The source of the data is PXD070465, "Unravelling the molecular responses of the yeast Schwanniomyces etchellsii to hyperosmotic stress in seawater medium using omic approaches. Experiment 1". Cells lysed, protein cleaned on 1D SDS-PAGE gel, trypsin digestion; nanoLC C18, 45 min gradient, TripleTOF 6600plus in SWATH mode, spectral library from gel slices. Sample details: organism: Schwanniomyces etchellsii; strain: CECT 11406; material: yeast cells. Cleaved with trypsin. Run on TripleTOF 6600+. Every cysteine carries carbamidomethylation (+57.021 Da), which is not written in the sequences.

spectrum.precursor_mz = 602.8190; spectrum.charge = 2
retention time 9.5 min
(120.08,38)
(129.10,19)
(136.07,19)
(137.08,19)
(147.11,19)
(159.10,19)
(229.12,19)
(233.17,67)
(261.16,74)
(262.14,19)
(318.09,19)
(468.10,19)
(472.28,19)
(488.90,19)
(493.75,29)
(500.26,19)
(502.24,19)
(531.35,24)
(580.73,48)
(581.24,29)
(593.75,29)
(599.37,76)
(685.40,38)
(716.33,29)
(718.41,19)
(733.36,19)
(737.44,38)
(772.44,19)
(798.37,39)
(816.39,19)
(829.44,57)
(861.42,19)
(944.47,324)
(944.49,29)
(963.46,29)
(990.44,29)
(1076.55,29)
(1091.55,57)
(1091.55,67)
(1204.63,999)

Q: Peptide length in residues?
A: The peptide has 11 residues.

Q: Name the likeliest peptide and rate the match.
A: IFDGSGRPIDK
Confidence: very strong
Other contenders: nothing close

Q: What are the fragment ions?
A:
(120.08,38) immonium F
(129.10,19) unassigned
(136.07,19) unassigned
(137.08,19) unassigned
(147.11,19) unassigned
(159.10,19) unassigned
(229.12,19) unassigned
(233.17,67) a2
(261.16,74) b2
(262.14,19) y2
(318.09,19) unassigned
(468.10,19) unassigned
(472.28,19) y4
(488.90,19) unassigned
(493.75,29) unassigned
(500.26,19) unassigned
(502.24,19) b5-H2O
(531.35,24) unassigned
(580.73,48) unassigned
(581.24,29) unassigned
(593.75,29) unassigned
(599.37,76) unassigned
(685.40,38) y6
(716.33,29) b7-NH3
(718.41,19) unassigned
(733.36,19) b7
(737.44,38) unassigned
(772.44,19) y7
(798.37,39) unassigned
(816.39,19) unassigned
(829.44,57) y8
(861.42,19) unassigned
(944.47,324) unassigned
(944.49,29) y9
(963.46,29) unassigned
(990.44,29) unassigned
(1076.55,29) unassigned
(1091.55,57) y10
(1091.55,67) unassigned
(1204.63,999) prec

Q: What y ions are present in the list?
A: y2, y4, y6, y7, y8, y9 and y10.